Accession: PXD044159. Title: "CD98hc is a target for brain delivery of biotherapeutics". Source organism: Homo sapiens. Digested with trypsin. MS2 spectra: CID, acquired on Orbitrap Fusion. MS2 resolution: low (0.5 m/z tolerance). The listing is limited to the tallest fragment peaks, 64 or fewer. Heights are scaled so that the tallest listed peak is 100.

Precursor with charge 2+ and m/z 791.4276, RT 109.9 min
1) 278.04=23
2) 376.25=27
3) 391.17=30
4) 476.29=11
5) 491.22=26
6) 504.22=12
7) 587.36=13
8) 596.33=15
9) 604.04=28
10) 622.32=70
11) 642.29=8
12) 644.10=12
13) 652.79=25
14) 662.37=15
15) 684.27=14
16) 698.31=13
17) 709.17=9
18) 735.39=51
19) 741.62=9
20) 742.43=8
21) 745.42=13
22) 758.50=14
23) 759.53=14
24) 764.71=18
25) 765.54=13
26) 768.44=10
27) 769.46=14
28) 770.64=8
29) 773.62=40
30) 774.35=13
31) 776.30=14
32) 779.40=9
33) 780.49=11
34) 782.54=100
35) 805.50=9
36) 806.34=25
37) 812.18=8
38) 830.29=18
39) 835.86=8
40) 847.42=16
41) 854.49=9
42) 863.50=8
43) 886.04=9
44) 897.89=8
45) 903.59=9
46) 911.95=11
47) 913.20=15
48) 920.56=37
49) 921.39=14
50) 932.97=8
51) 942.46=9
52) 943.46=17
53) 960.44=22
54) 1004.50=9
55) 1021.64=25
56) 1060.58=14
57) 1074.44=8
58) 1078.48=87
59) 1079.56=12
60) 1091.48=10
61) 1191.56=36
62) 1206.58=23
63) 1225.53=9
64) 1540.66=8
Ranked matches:
- YNILGTNAIMDK[+229.1629] (confidence 99%)
Chemical formula: C67[13C]4H117N16[15N]O21S | Calculated mass: 1580.8435 Da | Mass error: -1.8 ppm | Share of listed intensity explained: 66% | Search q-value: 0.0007 | Protein match: Heterogeneous nuclear ribonucleoprotein U-like protein 1 (HNRNPUL1, Q9BUJ2) | Taxon: Homo sapiens | Precursor neutral mass: 1580.841 Da | Order taken from the database: Y1-N2
Labelled peaks: 278.04: b2 | 376.25: y1 | 391.17: b3 | 476.29: a4 | 491.22: y2 | 504.22: b4 | 596.33: y9^2 | 622.32: y3 | 652.79: y10^2 | 662.37: b6 | 735.39: y4 | 776.30: b7 | 782.54: precursor-H2O^2 | 806.34: y5 | 830.29: b8-NH3 | 847.42: b8 | 920.56: y6 | 921.39: y6 M+1 | 942.46: b9-H2O | 943.46: b9-NH3 | 960.44: b9 | 1004.50: y7-NH3 | 1021.64: y7 | 1060.58: y8-H2O | 1074.44: b10-NH3 | 1078.48: y8 | 1079.56: y8 M+1 | 1091.48: b10 | 1191.56: y9 | 1206.58: b11